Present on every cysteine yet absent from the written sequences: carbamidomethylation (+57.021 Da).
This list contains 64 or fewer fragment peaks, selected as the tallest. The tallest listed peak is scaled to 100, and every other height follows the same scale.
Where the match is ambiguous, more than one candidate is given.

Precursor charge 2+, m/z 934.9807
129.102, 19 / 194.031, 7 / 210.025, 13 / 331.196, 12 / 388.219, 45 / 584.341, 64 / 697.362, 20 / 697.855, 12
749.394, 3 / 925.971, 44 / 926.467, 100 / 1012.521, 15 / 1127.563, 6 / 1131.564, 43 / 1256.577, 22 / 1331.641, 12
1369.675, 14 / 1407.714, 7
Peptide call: QGSVKLEDGGWQPVGPSK
Confidence in the match: 90%
Mods: none | Formula: C82H129N23O27 | Backbone bonds with an ion: 8 of 17 | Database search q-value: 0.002 | Source protein: Xenobiotic reductase (PP_1478, Q88MU0) | Position in protein: 117-134 | Taxon: Pseudomonas putida | Precursor neutral mass: 1867.947 Da | Order taken from the database: Q1-V4, G9-Q12, P13-V14, P16-K18
Peak annotations: y1-H2O 129.10, y3 331.20, y4 388.22, y6 584.34, y14^2 749.39, prec-H2O^2 925.97, prec-NH3^2 926.47, y10 1012.52, y11 1127.56, y12 1256.58, y13 1369.68

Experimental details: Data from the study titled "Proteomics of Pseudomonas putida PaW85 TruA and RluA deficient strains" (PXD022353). Taxonomy: Pseudomonas putida KT2440. Recorded for this sample: strain: PaW85 (KT2440 isogenic); material: whole cells; genotype: truA deletion; medium: M9 glucose + casamino acids; time: mid-log phase. Cleavage enzyme: trypsin. Instrument: LTQ Orbitrap XL.